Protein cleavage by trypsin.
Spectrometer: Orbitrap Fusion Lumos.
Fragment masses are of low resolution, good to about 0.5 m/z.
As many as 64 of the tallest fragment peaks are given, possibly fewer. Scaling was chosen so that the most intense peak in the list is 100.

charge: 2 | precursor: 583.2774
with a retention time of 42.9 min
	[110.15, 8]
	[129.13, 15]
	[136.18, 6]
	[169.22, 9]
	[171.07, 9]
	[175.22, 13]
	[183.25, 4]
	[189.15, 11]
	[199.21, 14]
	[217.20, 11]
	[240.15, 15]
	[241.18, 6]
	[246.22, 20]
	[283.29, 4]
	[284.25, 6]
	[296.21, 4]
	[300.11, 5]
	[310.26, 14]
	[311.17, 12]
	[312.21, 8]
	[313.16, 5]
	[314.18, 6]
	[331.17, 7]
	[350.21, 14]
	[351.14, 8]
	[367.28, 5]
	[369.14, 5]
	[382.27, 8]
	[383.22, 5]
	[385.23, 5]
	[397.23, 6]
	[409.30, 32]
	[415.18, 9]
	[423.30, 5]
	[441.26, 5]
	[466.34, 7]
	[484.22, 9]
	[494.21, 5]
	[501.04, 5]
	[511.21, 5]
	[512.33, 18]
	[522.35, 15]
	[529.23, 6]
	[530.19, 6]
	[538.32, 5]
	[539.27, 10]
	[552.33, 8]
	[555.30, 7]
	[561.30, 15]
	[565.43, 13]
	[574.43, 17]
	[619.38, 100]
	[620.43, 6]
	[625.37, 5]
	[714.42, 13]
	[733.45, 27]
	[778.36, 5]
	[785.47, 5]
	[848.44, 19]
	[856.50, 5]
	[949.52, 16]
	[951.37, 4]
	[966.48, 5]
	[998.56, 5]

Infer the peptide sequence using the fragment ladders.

Precursor m/z 583.2774 at 2+ works out to 1164.540 Da neutral mass.

The y series is read from the C-terminus and starts from water plus a proton (19.018):
y1 175.22: +156.20 = R
y2 246.22: +71.00 = A
y3 409.30: +163.08 = Y
y4 522.35: +113.05 = L/I
y5 619.38: +97.03 = P
y6 733.45: +114.07 = N
y7 848.44: +114.99 = D
y8 949.52: +101.08 = T
From the final y ion to the whole peptide (MH+): 216.03 = a mass that would fit D + T, or E + S

Combined: [gap 216.03]TDNPLYAR. These steps give only the mass of each gap. Leu and Ile weigh the same, so both are written L.

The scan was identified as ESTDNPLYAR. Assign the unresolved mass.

216.03 = ES (calculated 216.075)
Total: 1164.541 Da calculated, 1164.540 Da from the precursor.

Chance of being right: 0.99
Peak annotations: y1 175.22 | y2 246.22 | y3 409.30 | y4 522.35 | y5 619.38 | y5²⁺ 310.26 | y6 733.45 | y6²⁺ 367.28 | y7 848.44 | y8 949.52 | b2 217.20 | b2-H2O 199.21 | b3-H2O 300.11 | b4-H2O 415.18 | b5-H2O 529.23 | a2 189.15 | precursor-H2O²⁺ 574.43 | imm Y 136.18 | y5 isotope 620.43